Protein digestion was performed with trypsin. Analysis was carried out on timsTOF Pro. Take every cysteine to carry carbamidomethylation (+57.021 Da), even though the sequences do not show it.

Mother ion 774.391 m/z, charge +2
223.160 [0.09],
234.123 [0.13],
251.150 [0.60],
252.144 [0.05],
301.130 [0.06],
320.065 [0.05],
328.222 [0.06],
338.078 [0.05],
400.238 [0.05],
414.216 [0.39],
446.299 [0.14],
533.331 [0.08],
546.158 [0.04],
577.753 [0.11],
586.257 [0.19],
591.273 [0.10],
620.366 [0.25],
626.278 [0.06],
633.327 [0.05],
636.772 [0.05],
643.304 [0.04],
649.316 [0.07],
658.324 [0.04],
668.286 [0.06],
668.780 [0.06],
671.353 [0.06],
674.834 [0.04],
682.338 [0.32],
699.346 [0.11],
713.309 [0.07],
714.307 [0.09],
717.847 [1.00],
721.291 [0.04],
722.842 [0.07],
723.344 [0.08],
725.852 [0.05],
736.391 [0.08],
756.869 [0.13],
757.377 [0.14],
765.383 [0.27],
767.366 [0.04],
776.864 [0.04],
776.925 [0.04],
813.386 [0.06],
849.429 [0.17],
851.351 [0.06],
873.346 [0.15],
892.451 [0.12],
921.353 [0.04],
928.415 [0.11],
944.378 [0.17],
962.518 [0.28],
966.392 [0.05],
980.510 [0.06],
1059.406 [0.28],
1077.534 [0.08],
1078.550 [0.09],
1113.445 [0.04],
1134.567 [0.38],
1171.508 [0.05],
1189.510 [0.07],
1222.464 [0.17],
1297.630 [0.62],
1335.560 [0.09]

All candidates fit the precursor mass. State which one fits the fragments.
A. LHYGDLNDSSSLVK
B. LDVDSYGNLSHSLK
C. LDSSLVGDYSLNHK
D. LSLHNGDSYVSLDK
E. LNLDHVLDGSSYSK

A.

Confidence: confident, 99%
Marked peaks:
717.85,y13++
1297.63,y12+
251.15,b2+
414.22,b3+
1134.57,y11+
962.52,y9+
765.38,precursor-H2O++
620.37,y6+
586.26,b5+
849.43,y8+
446.30,y4+
699.35,b6+
928.42,b8+
223.16,a2+
533.33,y5+
1077.53,y10+
1189.51,b11+
649.32,y12++
301.13,int(HY)
813.39,b7+
671.35,a6+
1171.51,b11-H2O+